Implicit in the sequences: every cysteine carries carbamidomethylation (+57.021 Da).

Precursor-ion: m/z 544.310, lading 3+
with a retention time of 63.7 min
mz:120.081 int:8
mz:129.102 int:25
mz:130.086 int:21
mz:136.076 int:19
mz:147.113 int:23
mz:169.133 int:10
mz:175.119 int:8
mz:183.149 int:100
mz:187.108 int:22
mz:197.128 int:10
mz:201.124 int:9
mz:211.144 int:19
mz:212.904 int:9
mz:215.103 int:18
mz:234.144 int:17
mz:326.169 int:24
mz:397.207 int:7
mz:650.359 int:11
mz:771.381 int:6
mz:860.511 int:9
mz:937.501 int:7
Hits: {"VPIDVAVGDRVIYSK": 0.70, "VPLDVAVGDRVLYSK": 0.20}
What each peak is under the best match:
mz:120.081 int:8 = none
mz:129.102 int:25 = y_1-H2O
mz:130.086 int:21 = y_1-NH3
mz:136.076 int:19 = Imm-Y
mz:147.113 int:23 = y_1
mz:169.133 int:10 = a_2
mz:175.119 int:8 = none
mz:183.149 int:100 = none
mz:187.108 int:22 = none
mz:197.128 int:10 = b_2
mz:201.124 int:9 = none
mz:211.144 int:19 = none
mz:212.904 int:9 = none
mz:215.103 int:18 = none
mz:234.144 int:17 = y_2
mz:326.169 int:24 = PID internal
mz:397.207 int:7 = y_3
mz:650.359 int:11 = none
mz:771.381 int:6 = none
mz:860.511 int:9 = none
mz:937.501 int:7 = y_8

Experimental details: The material is from Microbacterium sp. LEw-1055. Experimental condition: strain: Viu22. Digest: trypsin. Instrument of acquisition: Q Exactive HF.